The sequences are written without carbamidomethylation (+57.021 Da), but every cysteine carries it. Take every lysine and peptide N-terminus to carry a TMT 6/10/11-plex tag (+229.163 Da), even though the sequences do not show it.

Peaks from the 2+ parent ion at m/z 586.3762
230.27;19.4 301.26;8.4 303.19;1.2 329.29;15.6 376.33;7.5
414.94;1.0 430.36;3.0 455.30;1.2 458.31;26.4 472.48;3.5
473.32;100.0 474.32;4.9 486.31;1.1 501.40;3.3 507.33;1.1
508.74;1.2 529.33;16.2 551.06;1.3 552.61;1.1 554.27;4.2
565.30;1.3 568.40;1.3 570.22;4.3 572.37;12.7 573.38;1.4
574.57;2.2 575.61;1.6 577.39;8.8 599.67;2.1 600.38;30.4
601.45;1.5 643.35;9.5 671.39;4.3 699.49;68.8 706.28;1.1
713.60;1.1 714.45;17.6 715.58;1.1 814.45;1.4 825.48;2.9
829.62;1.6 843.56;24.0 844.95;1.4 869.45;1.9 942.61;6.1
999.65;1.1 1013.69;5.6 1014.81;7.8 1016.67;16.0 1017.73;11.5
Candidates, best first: {"VEAAVPK": "99%"}
Modified residues: only the fixed ones
Chemical formula: C48[13C]8H96N10[15N]2O14
Mass error: +0.0 ppm
Explained intensity: 78%
Cleavages seen: 6 of 6
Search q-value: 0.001
Neutral mass: 1170.738 Da
Annotation: a1 = 301.26 | b1 = 329.29 | y1 = 376.33 | a2 = 430.36 | b2 = 458.31 | y2 = 473.32 | y2 iso1 = 474.32 | a3 = 501.40 | b3 = 529.33 | y3 = 572.37 | y3 iso1 = 573.38 | parent-18^2 = 577.39 | b4 = 600.38 | b4 iso1 = 601.45 | y4 = 643.35 | a5 = 671.39 | b5 = 699.49 | y5 = 714.45 | y5 iso1 = 715.58 | y6-18 = 825.48 | y6 = 843.56

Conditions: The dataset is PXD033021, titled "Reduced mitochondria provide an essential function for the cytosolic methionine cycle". The sample was sourced from Paratrimastix pyriformis. Sample details: material: cells; tmt channels: differential centrifugation subcellular fractions (LOPIT). The peptides come from proteins digested with trypsin. Fragmentation by CID; spectra measured on Orbitrap Fusion. Fragment masses are of low resolution, good to about 0.5 m/z.